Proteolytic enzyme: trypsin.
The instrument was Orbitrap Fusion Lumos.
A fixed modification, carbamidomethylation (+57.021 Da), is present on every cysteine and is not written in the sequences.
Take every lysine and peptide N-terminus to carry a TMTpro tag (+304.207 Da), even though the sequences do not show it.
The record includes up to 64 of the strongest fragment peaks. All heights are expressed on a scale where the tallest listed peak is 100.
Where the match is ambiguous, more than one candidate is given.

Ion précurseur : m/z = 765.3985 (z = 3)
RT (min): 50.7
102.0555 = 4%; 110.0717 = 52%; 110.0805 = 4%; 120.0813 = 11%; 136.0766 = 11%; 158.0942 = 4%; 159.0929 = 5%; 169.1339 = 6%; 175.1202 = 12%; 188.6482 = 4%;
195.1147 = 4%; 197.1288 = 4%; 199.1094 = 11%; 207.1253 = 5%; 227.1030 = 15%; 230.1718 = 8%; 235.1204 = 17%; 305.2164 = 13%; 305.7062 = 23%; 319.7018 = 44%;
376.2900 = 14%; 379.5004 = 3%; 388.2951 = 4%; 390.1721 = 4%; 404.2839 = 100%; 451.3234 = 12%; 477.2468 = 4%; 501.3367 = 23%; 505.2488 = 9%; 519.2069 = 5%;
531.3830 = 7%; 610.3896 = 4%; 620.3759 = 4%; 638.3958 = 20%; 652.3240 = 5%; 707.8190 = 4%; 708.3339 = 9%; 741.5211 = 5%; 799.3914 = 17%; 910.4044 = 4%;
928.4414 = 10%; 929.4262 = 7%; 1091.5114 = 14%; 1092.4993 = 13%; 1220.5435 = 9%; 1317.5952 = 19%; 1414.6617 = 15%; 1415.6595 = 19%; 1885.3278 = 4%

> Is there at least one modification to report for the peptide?
No, nothing to report.

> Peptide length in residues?
A total of 16 residues.

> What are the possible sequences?
VPHIEPPEYEFFWGSR (prob. 90%)

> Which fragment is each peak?
immonium E 102.0555
immonium H 110.0717
immonium F 120.0813
immonium Y 136.0766
y1-NH3 158.0942
immonium W 159.0929
y1 175.1202
int(PP) 195.1147
int(EP-CO) 199.1094
int(PH-CO) 207.1253
int(EP) 227.1030
int(PH) 235.1204
whole tag 305.2164
b3²⁺ 319.7018
a1 376.2900
b1 404.2839
int(PHIE) 477.2468
b2 501.3367
y4 505.2488
int(PEYE) 519.2069
b3 638.3958
y5 652.3240
y11²⁺ 707.8190
y6 799.3914
y7 928.4414
y8 1091.5114
y9 1220.5435
y10 1317.5952
y11 1414.6617
y11 isotope 1415.6595

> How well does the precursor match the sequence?
The m/z should be 765.3904 in theory, so the error is +10.6 ppm.

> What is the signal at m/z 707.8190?
m/z 707.8190 is labelled y11²⁺, which refers to the last 11 residues (PPEYEFFWGSR), charge 2+.